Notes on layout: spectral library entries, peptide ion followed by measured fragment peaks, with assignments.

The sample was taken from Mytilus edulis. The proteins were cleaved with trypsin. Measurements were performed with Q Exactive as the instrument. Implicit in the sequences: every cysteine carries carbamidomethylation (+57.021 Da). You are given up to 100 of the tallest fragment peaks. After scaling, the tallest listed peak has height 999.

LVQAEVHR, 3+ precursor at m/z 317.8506
69.070 24
70.065 283
72.081 579 imm(V)
74.061 58
83.061 27
84.045 116 imm(E-18)
84.081 170
86.097 999 imm(L/I)
88.040 17
101.071 47 imm(Q)
102.055 88 imm(E)
104.016 20
104.053 24
110.071 225 imm(H)
112.087 40 imm(R-17)
113.071 121
115.087 16
116.070 20
117.102 68
120.081 372
127.086 21
129.102 170
130.086 65
136.075 57
141.066 10
143.118 10
147.112 95
154.097 49
155.081 77
156.076 14
156.592 32 y2(2+)
158.092 44 y1-17
161.074 31
166.061 26
171.113 10
172.108 27
173.092 18 internal AE-28
175.118 311 y1
177.102 17
182.092 41
183.076 45 internal AE-18
183.113 23
185.164 195 a2
201.087 22 internal AE
205.097 20
206.126 44 y3(2+)
207.124 10
209.139 17 internal VH-28
211.108 27
213.159 29 b2
228.134 30 internal VQ
232.140 39
233.128 21
235.119 26
237.134 17 internal VH
246.156 126
251.150 19
252.147 17
260.196 35
261.642 37 y4-18(2+)
284.822 10
288.202 35
294.166 11 y2-18
295.151 25 y2-17
306.166 64 y5(2+)
311.133 10
312.119 23
312.177 155 y2
321.661 25
345.225 18
352.678 19
354.694 23
361.189 176 y6-18(2+)
361.684 139 y6-17(2+)
373.219 23
378.203 10
391.198 15
402.210 19
406.190 20
406.713 18
410.204 23
411.245 111 y3
428.263 10
432.218 19
446.272 92
458.260 34
474.267 34
489.240 126
505.249 33
522.269 42
540.288 151 y4
611.325 205 y5
642.317 20
722.356 33 y6-17
739.381 27 y6
Confidence in the match: confident, 99%

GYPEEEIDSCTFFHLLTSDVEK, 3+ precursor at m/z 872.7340
186.087 721
193.097 642 a2
197.128 96
199.107 761
215.138 95
227.102 999
229.118 177
240.133 133
241.083 149
258.144 329 y2-18
259.092 296
276.155 321 y2
299.171 371
318.091 211
356.145 620 internal PEE
370.124 125 internal EEE-18
375.224 344 y3
388.134 162 internal EEE
398.219 106 internal FHL
403.181 131 internal TSDV
431.174 146 internal SDVE
485.187 726 internal PEEE
490.250 117 y4
502.247 109
515.238 230
521.281 172 y9(2+)
530.241 156
545.261 121
570.274 145
577.281 276 y5
579.236 408
598.275 190 internal PEEEI
667.338 117
678.329 557 y6
700.354 128
713.296 257 internal PEEEID
746.804 128
758.364 96
764.355 157
766.396 99
791.414 743 y7
799.374 248 y20(3+)
842.401 264 y14(2+)
842.906 302 y14(2+) 13C
843.422 163
845.412 94
845.910 111
895.458 94
899.919 453 y15(2+)
904.499 602 y8
927.464 101
956.464 285 y16(2+)
991.482 102
1008.419 215
1009.443 97
1011.964 187 y17-18(2+)
1020.980 184 y17(2+)
1021.486 289 y17(2+) 13C
1041.558 739 y9
1056.521 112
1076.505 108 y18-18(2+)
1077.001 156 y18-17(2+)
1085.508 236 y18(2+)
1110.037 118
1120.521 108
1121.507 225
1127.591 135
1150.016 114 y19(2+)
1150.517 239 y19(2+) 13C
1160.572 123
1171.568 184
1172.551 108
1188.622 467 y10
1190.595 129
1198.559 110 y20(2+)
1222.555 104
1235.557 236 b21(2+)
1274.647 112
1284.640 165
1285.620 97
1335.696 264 y11
1348.637 164
1397.718 141
1424.621 122
1436.749 196 y12
1437.725 190
1461.708 107
1462.737 159
1463.716 97
1492.653 113
1526.754 133
1537.700 122
1590.757 163
1596.786 136 y13
1625.837 125
1683.807 180 y14
1689.830 138
1798.825 203 y15
1799.848 246
1800.819 111
Confidence in the match: confident, 99%